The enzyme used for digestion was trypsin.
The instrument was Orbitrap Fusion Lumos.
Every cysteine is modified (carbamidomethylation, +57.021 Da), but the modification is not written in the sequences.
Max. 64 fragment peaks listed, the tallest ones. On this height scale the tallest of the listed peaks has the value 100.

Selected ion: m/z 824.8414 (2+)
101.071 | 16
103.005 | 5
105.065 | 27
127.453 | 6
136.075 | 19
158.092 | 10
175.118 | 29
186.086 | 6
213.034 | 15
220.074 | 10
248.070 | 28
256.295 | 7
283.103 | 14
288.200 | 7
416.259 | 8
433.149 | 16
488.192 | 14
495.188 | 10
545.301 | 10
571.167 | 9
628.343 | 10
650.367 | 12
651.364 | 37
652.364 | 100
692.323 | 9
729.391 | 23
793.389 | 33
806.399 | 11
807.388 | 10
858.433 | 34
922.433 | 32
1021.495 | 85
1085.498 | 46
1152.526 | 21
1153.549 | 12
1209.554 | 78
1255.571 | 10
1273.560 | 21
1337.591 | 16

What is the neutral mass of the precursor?
1647.668 Da. Working: subtract the proton mass 1.00728 from the m/z, then multiply by 2.

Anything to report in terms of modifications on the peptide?
Yes. What should be reported: oxidation on M9.

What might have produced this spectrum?
SCQGMYETM(+15.99)EQLR
ID confidence: 99%

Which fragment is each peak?
101.071 -> imm Q, 136.075 -> imm Y, 158.092 -> y1-NH3, 175.118 -> y1, 220.074 -> a2, 248.070 -> b2, 288.200 -> y2, 416.259 -> y3, 433.149 -> b4, 545.301 -> y4, 628.343 -> y5-CH4SO, 729.391 -> y6-CH4SO, 793.389 -> y6, 858.433 -> y7-CH4SO, 922.433 -> y7, 1021.495 -> y8-CH4SO, 1085.498 -> y8, 1209.554 -> y10-CH4SO, 1273.560 -> y10

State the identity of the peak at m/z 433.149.
For m/z 433.149, the assignment is b4: the first 4 residues (SCQG), charge 1+.

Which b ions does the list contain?
b2 and b4.